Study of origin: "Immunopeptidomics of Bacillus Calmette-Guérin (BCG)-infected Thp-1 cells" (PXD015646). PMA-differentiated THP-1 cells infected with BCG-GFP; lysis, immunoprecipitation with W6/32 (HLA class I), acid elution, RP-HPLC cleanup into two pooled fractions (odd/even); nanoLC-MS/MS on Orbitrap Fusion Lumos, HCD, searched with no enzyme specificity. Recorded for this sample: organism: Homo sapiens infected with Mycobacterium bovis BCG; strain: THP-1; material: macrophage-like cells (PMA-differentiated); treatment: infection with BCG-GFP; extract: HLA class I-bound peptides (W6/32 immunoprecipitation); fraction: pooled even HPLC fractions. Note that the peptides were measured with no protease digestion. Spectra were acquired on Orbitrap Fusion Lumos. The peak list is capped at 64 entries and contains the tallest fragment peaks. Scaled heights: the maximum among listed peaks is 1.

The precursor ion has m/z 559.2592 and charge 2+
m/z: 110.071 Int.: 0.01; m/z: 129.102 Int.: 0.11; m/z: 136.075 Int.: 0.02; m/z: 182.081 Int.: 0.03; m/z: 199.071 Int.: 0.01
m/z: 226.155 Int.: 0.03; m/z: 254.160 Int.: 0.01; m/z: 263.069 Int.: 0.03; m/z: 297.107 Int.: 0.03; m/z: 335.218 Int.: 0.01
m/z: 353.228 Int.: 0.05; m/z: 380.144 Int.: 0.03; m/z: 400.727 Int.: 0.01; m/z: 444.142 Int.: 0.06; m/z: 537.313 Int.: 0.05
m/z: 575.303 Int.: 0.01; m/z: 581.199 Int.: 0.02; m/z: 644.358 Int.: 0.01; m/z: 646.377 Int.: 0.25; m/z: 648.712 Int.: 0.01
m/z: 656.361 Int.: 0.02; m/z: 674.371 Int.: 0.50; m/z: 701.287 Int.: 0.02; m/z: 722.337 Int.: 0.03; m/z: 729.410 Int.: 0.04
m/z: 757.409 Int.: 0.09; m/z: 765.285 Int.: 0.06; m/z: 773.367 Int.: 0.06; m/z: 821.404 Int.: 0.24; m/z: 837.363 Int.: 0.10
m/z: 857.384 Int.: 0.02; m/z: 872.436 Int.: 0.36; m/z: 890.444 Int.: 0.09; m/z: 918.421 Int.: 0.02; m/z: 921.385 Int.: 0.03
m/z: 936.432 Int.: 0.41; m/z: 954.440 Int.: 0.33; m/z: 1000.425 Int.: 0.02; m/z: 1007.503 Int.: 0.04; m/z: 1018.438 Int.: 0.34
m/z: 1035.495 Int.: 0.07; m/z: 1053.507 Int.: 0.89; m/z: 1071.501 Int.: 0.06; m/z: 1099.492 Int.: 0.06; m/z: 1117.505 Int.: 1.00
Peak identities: 1117.505 is prec | 674.371 is b6 | 936.432 is b8 | 872.436 is b8-CH4SO | 1018.438 is y8 | 954.440 is y8-CH4SO | 646.377 is a6 | 821.404 is b7 | 757.409 is b7-CH4SO | 765.285 is y6 | 444.142 is y3 | 537.313 is b5 | 353.228 is b3 | 722.337 is internal-PRPSHM(ox) | 182.081 is y1 | 921.385 is y7 | 380.144 is y3-CH4SO | 297.107 is y2 | 656.361 is b6-H2O | 136.075 is imm(Y) | 701.287 is y6-CH4SO | 1000.425 is y8-H2O | 918.421 is b8-H2O | 581.199 is y4 | 857.384 is y7-CH4SO | 110.071 is imm(H) | 575.303 is internal-PRPSH | 335.218 is b3-H2O
ID: VPRPSHM(ox)DY
Estimated probability: 99%
PTMs: oxidation on M7
Molecular formula: C48H72N14O15S
Calculated mass: 1116.5022 Da
Precursor mass error: +1.4 ppm
Share of listed intensity explained: 71%
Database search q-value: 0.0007
Protein: Protein GREB1 (GREB1, Q4ZG55)
Neutral mass: 1116.504 Da
Residues the ladder does not order: P4-S5